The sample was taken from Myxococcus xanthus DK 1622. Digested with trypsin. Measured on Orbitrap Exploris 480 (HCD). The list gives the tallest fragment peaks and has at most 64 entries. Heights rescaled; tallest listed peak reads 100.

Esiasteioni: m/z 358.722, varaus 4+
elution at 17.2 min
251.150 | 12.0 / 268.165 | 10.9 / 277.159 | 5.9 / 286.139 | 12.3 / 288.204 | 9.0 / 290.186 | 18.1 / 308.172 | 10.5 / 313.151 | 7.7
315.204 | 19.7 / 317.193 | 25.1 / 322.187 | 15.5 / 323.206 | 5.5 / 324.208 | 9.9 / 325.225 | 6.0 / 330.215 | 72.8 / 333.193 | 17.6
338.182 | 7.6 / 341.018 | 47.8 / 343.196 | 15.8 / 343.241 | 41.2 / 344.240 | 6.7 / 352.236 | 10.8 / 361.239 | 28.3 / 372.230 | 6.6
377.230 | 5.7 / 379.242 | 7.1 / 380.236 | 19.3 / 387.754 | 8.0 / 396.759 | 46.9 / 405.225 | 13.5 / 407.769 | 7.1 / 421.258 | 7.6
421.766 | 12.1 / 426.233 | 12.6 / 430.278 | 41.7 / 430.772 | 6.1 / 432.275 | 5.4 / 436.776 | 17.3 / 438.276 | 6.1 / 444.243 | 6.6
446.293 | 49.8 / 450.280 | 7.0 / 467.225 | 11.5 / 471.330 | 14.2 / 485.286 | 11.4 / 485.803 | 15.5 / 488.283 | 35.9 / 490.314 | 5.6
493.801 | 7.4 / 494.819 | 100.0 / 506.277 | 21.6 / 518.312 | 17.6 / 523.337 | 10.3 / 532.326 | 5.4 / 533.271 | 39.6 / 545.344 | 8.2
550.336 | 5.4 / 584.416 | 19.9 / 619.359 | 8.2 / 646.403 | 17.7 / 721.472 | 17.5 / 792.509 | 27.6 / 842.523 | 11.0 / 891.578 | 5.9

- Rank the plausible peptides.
  * TGALTPVAHLKPVK - 99%

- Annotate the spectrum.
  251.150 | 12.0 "internal HL" / 268.165 | 10.9 "internal PVA" / 277.159 | 5.9 "n/a" / 286.139 | 12.3 "n/a" / 288.204 | 9.0 "n/a" / 290.186 | 18.1 "n/a" / 308.172 | 10.5 "internal VAH" / 313.151 | 7.7 "n/a"
315.204 | 19.7 "a4" / 317.193 | 25.1 "n/a" / 322.187 | 15.5 "internal AHL" / 323.206 | 5.5 "n/a" / 324.208 | 9.9 "n/a" / 325.225 | 6.0 "y3-18" / 330.215 | 72.8 "y9^3" / 333.193 | 17.6 "n/a"
338.182 | 7.6 "n/a" / 341.018 | 47.8 "n/a" / 343.196 | 15.8 "b4" / 343.241 | 41.2 "n/a" / 344.240 | 6.7 "n/a" / 352.236 | 10.8 "n/a" / 361.239 | 28.3 "y6^2" / 372.230 | 6.6 "n/a"
377.230 | 5.7 "n/a" / 379.242 | 7.1 "n/a" / 380.236 | 19.3 "n/a" / 387.754 | 8.0 "n/a" / 396.759 | 46.9 "y7^2" / 405.225 | 13.5 "internal PVAH" / 407.769 | 7.1 "n/a" / 421.258 | 7.6 "internal VAHL"
421.766 | 12.1 "n/a" / 426.233 | 12.6 "b5-18" / 430.278 | 41.7 "n/a" / 430.772 | 6.1 "n/a" / 432.275 | 5.4 "n/a" / 436.776 | 17.3 "n/a" / 438.276 | 6.1 "n/a" / 444.243 | 6.6 "b5"
446.293 | 49.8 "y8^2" / 450.280 | 7.0 "internal AHLK" / 467.225 | 11.5 "n/a" / 471.330 | 14.2 "y4" / 485.286 | 11.4 "n/a" / 485.803 | 15.5 "n/a" / 488.283 | 35.9 "n/a" / 490.314 | 5.6 "n/a"
493.801 | 7.4 "n/a" / 494.819 | 100.0 "y9^2" / 506.277 | 21.6 "n/a" / 518.312 | 17.6 "internal PVAHL" / 523.337 | 10.3 "n/a" / 532.326 | 5.4 "n/a" / 533.271 | 39.6 "n/a" / 545.344 | 8.2 "y10^2"
550.336 | 5.4 "n/a" / 584.416 | 19.9 "y5" / 619.359 | 8.2 "n/a" / 646.403 | 17.7 "internal PVAHLK" / 721.472 | 17.5 "y6" / 792.509 | 27.6 "y7" / 842.523 | 11.0 "n/a" / 891.578 | 5.9 "y8"